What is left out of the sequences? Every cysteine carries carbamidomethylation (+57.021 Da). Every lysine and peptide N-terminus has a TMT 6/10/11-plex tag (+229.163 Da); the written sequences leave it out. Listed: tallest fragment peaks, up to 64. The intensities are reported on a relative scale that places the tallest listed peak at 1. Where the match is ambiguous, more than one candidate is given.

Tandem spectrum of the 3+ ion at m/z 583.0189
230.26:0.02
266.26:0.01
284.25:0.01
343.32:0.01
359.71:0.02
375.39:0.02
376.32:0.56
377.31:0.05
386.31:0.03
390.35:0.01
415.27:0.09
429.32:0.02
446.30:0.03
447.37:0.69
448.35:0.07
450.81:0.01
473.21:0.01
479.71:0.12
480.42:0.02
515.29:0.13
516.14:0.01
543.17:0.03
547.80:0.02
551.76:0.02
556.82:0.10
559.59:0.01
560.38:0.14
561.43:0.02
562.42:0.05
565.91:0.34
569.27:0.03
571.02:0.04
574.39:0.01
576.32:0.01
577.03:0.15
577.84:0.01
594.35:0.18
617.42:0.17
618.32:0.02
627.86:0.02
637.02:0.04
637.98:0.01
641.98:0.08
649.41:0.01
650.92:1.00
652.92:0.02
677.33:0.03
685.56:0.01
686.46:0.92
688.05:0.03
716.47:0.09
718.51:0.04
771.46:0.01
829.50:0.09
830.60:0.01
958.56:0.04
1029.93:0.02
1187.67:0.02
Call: LPEFIEATGIAK [very high, 99%]
PTMs: only the fixed ones | Explained intensity: 90% | Cleavages seen: 9 of 11 | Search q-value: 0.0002 | Organism: Paratrimastix pyriformis | Neutral mass: 1746.035 Da
Fragment annotation:
- 650.92: b10 2+
- 686.46: b11 2+
- 447.37: y2
- 376.32: y1
- 565.91: b8 2+
- 594.35: b9 2+
- 617.42: y4
- 577.03: parent-H2O 3+
- 560.38: y3
- 515.29: b7 2+
- 479.71: b6 2+
- 556.82: b8-H2O 2+
- 415.27: b5 2+
- 829.50: b5
- 716.47: b4
- 641.98: b10-H2O 2+
- 448.35: y2 13C
- 377.31: y1 13C
- 958.56: b6
- 718.51: y5
- 569.27: b3
- 677.33: b11-H2O 2+
- 386.31: y6-H2O 2+
- 429.32: y2-H2O
- 1187.67: b9
- 561.43: y3 13C
- 618.32: y4 13C
- 830.60: b5 13C

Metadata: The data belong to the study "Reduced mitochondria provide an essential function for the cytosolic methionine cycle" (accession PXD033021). Source species: Paratrimastix pyriformis. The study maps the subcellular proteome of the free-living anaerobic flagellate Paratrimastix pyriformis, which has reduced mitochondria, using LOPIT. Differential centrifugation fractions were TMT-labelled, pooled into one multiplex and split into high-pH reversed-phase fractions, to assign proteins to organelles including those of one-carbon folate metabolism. Digestion: trypsin. MS instrument: Orbitrap Fusion | fragmentation: CID. Fragment masses are of low resolution, good to about 0.5 m/z.